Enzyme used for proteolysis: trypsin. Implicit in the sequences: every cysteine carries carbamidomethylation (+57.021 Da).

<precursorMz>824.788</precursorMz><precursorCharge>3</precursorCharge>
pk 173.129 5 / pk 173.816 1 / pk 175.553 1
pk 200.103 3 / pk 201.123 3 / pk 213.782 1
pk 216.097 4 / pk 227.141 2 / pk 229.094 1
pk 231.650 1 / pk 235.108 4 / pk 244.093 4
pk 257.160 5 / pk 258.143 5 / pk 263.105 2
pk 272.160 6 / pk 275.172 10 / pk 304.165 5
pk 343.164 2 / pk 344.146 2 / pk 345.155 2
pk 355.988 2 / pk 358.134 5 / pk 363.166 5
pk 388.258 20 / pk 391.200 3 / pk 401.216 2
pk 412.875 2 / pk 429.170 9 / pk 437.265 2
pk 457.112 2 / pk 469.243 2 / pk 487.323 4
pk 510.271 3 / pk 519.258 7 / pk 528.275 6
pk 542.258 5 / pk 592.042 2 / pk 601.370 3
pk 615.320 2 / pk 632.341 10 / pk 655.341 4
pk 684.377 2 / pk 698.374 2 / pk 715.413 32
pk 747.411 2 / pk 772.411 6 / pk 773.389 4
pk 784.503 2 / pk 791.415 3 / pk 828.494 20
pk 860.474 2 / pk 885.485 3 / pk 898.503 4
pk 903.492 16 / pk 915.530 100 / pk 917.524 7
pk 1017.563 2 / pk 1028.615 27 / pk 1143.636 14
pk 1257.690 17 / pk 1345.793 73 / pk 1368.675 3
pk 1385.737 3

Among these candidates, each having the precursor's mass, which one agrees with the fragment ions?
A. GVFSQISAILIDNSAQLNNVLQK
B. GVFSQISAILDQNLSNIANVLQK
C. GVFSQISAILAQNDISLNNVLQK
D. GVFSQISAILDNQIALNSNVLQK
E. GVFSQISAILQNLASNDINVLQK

Answer: C

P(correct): 99%
Explained peaks:
173.129: int IS-CO
200.103: int AQ
201.123: int IS
216.097: int SQ
229.094: int NN
235.108: int FS
257.160: y2-H2O
258.143: y2-NH3
272.160: int ISA
275.172: y2
304.165: b3
343.164: int NDI
345.155: int FSQ-H2O
358.134: int QND
363.166: int FSQ
388.258: y3
391.200: b4
487.323: y4
519.258: b5
601.370: y5
615.320: b6-NH3
632.341: b6
684.377: y12-H2O++
698.374: y6-NH3
715.413: y6
772.411: b8-H2O
773.389: b8-NH3
828.494: y7
885.485: b9-H2O
898.503: y8-NH3
903.492: b9
915.530: y8
1028.615: y9
1143.636: y10
1257.690: y11
1385.737: y12